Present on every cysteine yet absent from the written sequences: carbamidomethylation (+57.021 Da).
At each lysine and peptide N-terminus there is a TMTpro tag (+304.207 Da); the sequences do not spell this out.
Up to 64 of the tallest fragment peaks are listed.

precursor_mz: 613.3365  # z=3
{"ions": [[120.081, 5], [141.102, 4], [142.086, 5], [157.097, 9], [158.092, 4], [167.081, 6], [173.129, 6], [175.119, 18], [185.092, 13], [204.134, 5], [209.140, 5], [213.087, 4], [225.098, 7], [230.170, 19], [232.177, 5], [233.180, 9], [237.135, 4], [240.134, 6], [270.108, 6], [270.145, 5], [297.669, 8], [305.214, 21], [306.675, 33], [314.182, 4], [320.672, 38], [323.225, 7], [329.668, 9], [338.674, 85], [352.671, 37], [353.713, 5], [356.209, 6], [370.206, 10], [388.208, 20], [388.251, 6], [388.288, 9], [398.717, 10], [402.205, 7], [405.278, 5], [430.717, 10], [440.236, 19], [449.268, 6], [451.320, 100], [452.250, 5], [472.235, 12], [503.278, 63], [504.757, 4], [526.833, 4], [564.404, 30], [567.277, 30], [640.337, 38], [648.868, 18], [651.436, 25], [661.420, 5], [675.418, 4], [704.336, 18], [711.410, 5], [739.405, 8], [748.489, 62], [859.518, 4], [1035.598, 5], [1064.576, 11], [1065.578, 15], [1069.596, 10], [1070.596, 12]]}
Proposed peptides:
1) M[+15.9949]DHVGTEPSIK (0.99)
Mods: oxidation on M1; Chemical formula: C67[13C]14H134N16[15N]4O25S; Theoretical neutral mass: 1836.9901 Da; Intensity explained: 48%; Bond coverage: 9 of 10; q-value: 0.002; Observed mass: 1836.988 Da; Stretches of unproven order: T6-E7
Identified fragments: 451.320: y1; 564.404: y2; 651.436: y3; 748.489: y4; 1035.598: y7; 452.250: b1; 567.277: b2; 704.336: b3; 352.671: b3^2+; 402.205: b4^2+; 430.717: b5^2+; 859.518: y5-H2O; 503.278: b2-CH4SO; 640.337: b3-CH4SO; 739.405: b4-CH4SO; 472.235: b6-H2O^2+; 305.214: intact tag

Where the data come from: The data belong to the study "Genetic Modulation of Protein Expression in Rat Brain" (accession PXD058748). Taxonomy: Rattus norvegicus. Conditions of this sample: material: whole brain. Proteins were cut into peptides with trypsin. The measurements used Orbitrap Fusion as the mass spectrometer and HCD for fragmentation.